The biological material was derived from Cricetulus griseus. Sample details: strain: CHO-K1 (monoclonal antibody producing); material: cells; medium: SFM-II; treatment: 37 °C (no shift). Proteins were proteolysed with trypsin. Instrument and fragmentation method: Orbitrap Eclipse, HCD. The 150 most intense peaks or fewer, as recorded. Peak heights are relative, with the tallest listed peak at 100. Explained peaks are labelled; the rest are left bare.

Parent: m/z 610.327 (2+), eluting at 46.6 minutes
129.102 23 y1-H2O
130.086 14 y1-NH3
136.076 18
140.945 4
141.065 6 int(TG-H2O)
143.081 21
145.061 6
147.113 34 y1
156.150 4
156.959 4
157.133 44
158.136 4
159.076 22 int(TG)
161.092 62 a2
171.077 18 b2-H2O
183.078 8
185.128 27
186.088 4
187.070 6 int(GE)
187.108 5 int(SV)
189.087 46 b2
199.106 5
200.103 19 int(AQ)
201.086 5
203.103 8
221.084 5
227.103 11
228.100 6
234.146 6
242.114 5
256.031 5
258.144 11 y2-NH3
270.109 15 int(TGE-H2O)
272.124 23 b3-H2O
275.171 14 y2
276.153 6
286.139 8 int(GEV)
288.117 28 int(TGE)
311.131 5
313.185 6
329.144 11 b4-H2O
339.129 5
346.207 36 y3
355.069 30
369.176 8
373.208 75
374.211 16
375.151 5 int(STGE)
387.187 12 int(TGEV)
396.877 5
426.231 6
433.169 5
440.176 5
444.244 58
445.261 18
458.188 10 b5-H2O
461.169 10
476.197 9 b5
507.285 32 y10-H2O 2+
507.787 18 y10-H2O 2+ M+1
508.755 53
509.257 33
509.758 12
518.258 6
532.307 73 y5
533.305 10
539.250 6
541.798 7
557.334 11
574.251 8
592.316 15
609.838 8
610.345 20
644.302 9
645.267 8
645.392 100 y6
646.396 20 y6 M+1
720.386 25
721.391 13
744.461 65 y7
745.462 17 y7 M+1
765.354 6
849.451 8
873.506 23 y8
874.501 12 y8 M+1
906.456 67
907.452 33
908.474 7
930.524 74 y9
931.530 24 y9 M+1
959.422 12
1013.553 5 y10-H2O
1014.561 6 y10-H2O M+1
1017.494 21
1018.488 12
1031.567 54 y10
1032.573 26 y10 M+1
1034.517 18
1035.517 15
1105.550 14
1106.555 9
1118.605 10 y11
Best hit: TSTGEVISVAQK
P(correct): 99%
Could also be: -
Formula: C51H90N14O20
Share of listed intensity explained: 52%
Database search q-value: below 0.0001
Order not shown by the fragments: S8-V9